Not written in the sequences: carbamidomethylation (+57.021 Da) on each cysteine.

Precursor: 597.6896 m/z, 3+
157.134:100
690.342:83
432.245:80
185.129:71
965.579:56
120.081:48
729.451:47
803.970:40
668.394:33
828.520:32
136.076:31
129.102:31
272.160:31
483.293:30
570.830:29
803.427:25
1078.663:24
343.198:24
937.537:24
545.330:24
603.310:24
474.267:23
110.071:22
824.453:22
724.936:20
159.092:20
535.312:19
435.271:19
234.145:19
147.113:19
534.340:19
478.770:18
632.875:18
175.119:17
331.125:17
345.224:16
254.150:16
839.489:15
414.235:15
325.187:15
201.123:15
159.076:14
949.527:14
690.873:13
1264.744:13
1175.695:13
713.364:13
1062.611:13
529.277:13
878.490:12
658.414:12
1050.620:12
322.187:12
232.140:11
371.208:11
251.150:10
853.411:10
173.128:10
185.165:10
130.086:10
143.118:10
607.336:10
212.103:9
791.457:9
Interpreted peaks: 110.071 imm. H | 129.102 y1-H2O+ | 130.086 y1-NH3+ | 147.113 y1+ | 157.134 a2+ | 159.076 int(AS) | 185.129 b2+ | 234.145 y2+ | 251.150 int(IH) | 254.150 b3-H2O+ | 272.160 b3+ | 325.187 b4-H2O+ | 343.198 b4+ | 371.208 int(LAW) | 414.235 y4-H2O+ | 432.245 y4+ | 483.293 y9++ | 545.330 y5+ | 632.875 y11++ | 658.414 y6+ | 668.394 y12++ | 724.936 y13++ | 729.451 y7+ | 803.970 y15++ | 828.520 y8+ | 839.489 y16++ | 965.579 y9+ | 1062.611 b10+ | 1078.663 y10+ | 1264.744 y11+
Candidate: LASALAWIHVAILPTSK
Certainty: 99%
PTMs: none | Elemental formula: C85H139N21O21 | Calculated mass: 1790.0454 Da | Share of listed intensity explained: 57% | Bonds covered: 15 of 16 | Precursor neutral mass: 1790.047 Da | Residues whose order the peaks leave open: P14-T15

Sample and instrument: The study's record names Sulfurospirillum multivorans and Sulfurospirillum cavolei NBRC 109482. Experimental condition: material: cells; extract: crude extract, short SDS gel cleanup. Cleaved with trypsin. The measurements used Orbitrap Fusion as the mass spectrometer and HCD for fragmentation.